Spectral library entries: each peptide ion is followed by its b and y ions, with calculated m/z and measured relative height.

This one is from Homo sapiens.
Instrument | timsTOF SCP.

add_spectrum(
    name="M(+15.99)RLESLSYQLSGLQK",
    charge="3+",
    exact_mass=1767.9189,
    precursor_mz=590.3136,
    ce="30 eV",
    peaks={
    275.171: (0.790, "y2"),
    388.255: (0.364, "y3"),
    417.213: (0.938, "b7++"),
    417.228: (0.741, "b3"),
    445.277: (0.494, "y4"),
    532.309: (0.753, "y5"),
    546.270: (0.673, "b4"),
    619.316: (0.809, "b10++"),
    633.302: (0.729, "b5"),
    645.393: (1.000, "y6"),
    746.387: (0.562, "b6"),
    773.452: (0.383, "y7"),
    833.419: (0.401, "b7"),
    936.515: (0.481, "y8"),
    996.482: (0.580, "b8"),
    1023.547: (0.481, "y9")
}
)

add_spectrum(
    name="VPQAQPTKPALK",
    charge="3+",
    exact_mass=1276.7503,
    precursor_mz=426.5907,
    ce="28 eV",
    peaks={
    214.647: (0.758, "y4++"),
    260.197: (0.636, "y2"),
    325.187: (0.146, "b3"),
    331.234: (0.315, "y3"),
    377.745: (0.897, "y7++"),
    396.224: (0.418, "b4"),
    428.287: (0.691, "y4"),
    524.283: (1.000, "b5"),
    541.322: (0.921, "y10++"),
    556.382: (0.552, "y5"),
    589.848: (0.758, "y11++"),
    657.429: (0.394, "y6"),
    722.383: (0.527, "b7"),
    754.482: (0.503, "y7"),
    953.578: (0.436, "y9"),
    1081.636: (0.327, "y10")
}
)

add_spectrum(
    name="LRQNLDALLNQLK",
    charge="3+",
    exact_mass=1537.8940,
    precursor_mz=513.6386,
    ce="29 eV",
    peaks={
    502.298: (0.744, "y4"),
    512.294: (1.000, "b4"),
    615.382: (0.471, "y5"),
    625.378: (0.636, "b5"),
    728.466: (0.554, "y6"),
    740.405: (0.686, "b6"),
    799.504: (0.694, "y7")
}
)

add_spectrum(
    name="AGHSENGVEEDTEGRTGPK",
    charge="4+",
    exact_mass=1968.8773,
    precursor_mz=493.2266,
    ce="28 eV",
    peaks={
    244.166: (0.463, "y2"),
    266.125: (0.443, "b3"),
    301.187: (0.577, "y3"),
    353.157: (0.286, "b4"),
    402.235: (0.251, "y4"),
    423.227: (0.412, "y8++"),
    480.741: (0.659, "y9++"),
    482.199: (0.341, "b5"),
    545.262: (0.482, "y10++"),
    609.784: (1.000, "y11++"),
    615.357: (0.620, "y6"),
    659.318: (0.267, "y12++"),
    744.400: (0.353, "y7"),
    845.448: (0.353, "y8"),
    960.474: (0.274, "y9")
}
)

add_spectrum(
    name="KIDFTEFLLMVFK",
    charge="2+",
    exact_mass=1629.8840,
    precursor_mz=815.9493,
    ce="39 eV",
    peaks={
    294.181: (0.667, "y2"),
    357.213: (0.602, "b3"),
    393.250: (0.979, "y3"),
    524.290: (0.903, "y4"),
    734.372: (0.624, "b6"),
    750.458: (0.570, "y6"),
    897.527: (1.000, "y7"),
    1107.609: (0.602, "b9"),
    1127.617: (0.688, "y9")
}
)

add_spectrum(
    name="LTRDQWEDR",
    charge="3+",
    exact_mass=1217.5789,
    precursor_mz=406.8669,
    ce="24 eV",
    peaks={
    290.146: (0.798, "y2"),
    371.240: (0.235, "b3"),
    419.188: (0.563, "y3"),
    486.267: (0.522, "b4"),
    502.731: (0.463, "y7++"),
    553.255: (1.000, "y8++"),
    605.268: (0.254, "y4"),
    614.326: (0.664, "b5"),
    733.326: (0.265, "y5"),
    800.405: (0.078, "b6")
}
)

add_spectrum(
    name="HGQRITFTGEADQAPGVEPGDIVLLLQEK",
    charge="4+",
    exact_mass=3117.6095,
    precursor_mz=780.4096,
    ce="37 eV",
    peaks={
    404.214: (0.592, "y3"),
    517.298: (0.908, "y4"),
    599.802: (0.892, "b11++"),
    612.864: (0.415, "y11++"),
    657.315: (0.785, "b12++"),
    721.345: (0.916, "b13++"),
    756.863: (1.000, "b14++"),
    803.956: (0.700, "y15++"),
    805.390: (0.584, "b15++"),
    833.900: (0.654, "b16++"),
    842.535: (0.377, "y7"),
    947.956: (0.746, "b18++"),
    955.619: (0.485, "y8")
}
)